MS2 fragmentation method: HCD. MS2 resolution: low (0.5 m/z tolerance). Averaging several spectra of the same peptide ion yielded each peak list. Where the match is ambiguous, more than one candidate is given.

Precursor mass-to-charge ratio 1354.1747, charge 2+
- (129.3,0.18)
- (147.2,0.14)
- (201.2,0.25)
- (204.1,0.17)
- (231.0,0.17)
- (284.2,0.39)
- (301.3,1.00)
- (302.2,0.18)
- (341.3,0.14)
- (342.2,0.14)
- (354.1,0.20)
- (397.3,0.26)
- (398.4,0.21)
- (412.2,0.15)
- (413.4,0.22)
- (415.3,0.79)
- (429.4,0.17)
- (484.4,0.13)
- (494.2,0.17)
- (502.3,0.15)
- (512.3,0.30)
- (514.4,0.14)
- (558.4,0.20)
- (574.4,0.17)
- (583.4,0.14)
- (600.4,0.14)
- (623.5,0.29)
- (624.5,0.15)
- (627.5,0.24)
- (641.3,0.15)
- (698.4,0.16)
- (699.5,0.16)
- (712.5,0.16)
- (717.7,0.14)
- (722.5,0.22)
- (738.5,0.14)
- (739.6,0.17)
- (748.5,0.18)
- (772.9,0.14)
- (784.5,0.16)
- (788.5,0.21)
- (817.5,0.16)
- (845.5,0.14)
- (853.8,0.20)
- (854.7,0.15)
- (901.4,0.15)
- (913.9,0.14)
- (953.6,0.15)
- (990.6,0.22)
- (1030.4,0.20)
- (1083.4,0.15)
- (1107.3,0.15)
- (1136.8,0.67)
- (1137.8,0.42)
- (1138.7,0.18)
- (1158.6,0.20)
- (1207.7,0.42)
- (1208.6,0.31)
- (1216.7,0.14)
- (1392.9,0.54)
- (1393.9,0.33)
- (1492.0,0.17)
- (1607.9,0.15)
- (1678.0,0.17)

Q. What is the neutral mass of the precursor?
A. 2706.335 Da, i.e. (m/z − 1.00728) × 2.

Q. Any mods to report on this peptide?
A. The answer is no.

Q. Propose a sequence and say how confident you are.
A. EVAETEADGQADVNAAPADLLLVNPGK
Confidence in the match: very strong, 99%
Other candidates: none

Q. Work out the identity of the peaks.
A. y(1) at 147.2, y(2) at 204.1, y(3) at 301.3, y(4) at 415.3, y(5) at 514.4, y(6) at 627.5, y(8) at 853.8, y(11) at 1136.8, y(12) at 1207.7, y(14) at 1392.9, y(15) at 1492.0, y(17) at 1678.0, b(4) at 429.4, b(8) at 845.5, b(10) at 1030.4, b(12) at 1216.7, y(1)-H2O at 129.3, y(3)-NH3 at 284.2, y(4)-H2O at 397.3, y(7)-H2O at 722.5, b(5)-H2O at 512.3, b(6)-H2O at 641.3, b(7)-H2O at 712.5, a(2) at 201.2, a(5) at 502.3, a(8) at 817.5, y(11) 13C at 1137.8, y(12) 13C at 1208.6, y(14) 13C at 1393.9

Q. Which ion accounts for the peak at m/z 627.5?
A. The peak at m/z 627.5 belongs to y(6), i.e. the last 6 residues (LVNPGK), charge 1+.